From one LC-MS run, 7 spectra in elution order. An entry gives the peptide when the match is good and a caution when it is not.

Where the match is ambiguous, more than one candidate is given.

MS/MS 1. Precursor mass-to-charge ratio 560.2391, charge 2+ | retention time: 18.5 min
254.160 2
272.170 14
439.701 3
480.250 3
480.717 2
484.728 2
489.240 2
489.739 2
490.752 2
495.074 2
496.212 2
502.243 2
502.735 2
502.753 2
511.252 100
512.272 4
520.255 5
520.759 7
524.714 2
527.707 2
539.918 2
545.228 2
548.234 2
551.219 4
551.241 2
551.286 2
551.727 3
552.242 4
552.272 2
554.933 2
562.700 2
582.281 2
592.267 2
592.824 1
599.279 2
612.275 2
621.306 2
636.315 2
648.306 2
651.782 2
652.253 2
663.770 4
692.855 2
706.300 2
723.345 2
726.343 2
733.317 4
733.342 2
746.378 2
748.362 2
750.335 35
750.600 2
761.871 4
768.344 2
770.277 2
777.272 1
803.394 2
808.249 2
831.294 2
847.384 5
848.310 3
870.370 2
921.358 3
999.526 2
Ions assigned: none made
Leading candidate: none found

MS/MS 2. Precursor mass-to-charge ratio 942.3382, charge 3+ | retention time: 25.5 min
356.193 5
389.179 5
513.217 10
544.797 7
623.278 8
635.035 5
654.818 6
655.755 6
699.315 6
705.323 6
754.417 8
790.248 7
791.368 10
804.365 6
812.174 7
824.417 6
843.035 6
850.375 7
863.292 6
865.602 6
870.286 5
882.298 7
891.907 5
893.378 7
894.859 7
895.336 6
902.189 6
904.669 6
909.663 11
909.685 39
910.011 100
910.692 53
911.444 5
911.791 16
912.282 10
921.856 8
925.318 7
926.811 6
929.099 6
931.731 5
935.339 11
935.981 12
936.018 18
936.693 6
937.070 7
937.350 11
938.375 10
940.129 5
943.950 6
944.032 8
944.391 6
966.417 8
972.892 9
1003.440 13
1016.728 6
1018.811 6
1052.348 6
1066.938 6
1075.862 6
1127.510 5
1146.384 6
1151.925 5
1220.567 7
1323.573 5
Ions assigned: none made
Leading candidate: unknown

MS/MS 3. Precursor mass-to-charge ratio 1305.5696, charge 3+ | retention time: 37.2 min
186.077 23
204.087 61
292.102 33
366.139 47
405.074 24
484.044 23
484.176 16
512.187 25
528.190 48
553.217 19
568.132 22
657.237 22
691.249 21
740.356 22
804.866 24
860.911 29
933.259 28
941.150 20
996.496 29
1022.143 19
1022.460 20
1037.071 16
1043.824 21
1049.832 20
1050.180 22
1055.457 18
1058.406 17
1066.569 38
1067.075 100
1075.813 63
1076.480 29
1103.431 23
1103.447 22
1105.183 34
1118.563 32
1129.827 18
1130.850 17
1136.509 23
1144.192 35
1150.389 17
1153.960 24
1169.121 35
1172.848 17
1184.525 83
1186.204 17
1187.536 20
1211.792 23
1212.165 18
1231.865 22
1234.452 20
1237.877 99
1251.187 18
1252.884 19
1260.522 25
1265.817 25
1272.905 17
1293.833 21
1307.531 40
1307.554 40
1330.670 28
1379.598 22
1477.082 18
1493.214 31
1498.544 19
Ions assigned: none made
Leading candidate: none found

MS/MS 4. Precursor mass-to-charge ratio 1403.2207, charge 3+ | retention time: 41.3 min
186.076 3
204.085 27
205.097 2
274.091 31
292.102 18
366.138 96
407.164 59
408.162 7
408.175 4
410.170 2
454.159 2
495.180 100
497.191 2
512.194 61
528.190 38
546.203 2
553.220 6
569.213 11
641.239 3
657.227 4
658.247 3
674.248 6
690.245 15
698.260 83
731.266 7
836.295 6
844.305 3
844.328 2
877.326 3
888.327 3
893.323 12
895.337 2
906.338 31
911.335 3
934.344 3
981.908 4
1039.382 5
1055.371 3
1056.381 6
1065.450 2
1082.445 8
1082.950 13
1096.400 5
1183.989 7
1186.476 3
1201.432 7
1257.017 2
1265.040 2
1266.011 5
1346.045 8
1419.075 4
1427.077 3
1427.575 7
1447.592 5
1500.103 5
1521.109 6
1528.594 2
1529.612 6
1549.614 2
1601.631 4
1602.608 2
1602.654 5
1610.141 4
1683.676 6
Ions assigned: none made
Leading candidate: no peptide assigned

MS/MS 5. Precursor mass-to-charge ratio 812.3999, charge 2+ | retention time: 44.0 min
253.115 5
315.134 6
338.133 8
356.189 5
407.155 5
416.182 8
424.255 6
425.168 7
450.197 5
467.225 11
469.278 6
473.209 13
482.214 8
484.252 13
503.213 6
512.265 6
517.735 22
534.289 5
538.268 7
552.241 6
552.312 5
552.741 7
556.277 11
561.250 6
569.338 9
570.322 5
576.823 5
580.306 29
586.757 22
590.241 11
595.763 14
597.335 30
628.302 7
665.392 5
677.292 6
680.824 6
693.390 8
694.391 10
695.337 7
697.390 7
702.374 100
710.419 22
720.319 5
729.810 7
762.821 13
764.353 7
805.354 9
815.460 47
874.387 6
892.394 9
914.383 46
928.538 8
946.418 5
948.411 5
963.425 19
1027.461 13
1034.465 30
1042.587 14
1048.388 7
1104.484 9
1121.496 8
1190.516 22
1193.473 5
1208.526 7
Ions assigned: none made
Leading candidate: no reliable match

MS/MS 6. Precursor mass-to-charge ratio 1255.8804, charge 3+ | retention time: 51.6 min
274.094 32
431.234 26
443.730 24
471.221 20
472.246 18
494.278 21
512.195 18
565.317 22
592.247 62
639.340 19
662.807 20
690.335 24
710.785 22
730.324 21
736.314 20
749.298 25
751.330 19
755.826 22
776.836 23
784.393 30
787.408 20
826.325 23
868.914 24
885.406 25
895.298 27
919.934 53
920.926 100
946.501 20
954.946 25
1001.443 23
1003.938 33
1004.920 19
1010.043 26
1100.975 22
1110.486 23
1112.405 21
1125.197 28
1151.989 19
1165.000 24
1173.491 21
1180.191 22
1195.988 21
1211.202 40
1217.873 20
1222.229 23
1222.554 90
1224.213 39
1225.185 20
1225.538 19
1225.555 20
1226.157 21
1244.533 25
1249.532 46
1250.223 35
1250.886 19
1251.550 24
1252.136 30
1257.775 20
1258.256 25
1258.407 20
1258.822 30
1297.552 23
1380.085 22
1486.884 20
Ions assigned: none made
Leading candidate: not identified

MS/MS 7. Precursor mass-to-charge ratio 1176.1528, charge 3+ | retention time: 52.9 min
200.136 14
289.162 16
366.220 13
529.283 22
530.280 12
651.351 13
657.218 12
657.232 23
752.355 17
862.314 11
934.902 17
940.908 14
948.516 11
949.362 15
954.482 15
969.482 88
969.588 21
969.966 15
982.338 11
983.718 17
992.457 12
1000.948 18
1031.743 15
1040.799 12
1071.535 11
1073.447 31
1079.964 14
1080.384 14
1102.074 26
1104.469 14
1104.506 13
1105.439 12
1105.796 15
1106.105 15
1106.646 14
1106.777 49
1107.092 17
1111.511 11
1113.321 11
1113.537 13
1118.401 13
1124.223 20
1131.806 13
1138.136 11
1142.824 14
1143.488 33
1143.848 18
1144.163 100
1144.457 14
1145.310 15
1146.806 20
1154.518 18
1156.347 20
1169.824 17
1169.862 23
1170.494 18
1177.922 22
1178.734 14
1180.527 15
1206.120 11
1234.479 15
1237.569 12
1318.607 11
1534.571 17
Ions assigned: none made
Leading candidate: unknown

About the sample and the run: The analysed material came from Homo sapiens. Tissue ground in liquid nitrogen, Triton X-100 lysis, TCA precipitation, trypsin digestion; IMAC phosphopeptide enrichment for phosphoproteome; nanoElute nanoLC on 25 cm C18 column, timsTOF Pro in PASEF mode. Proteins were proteolysed with trypsin.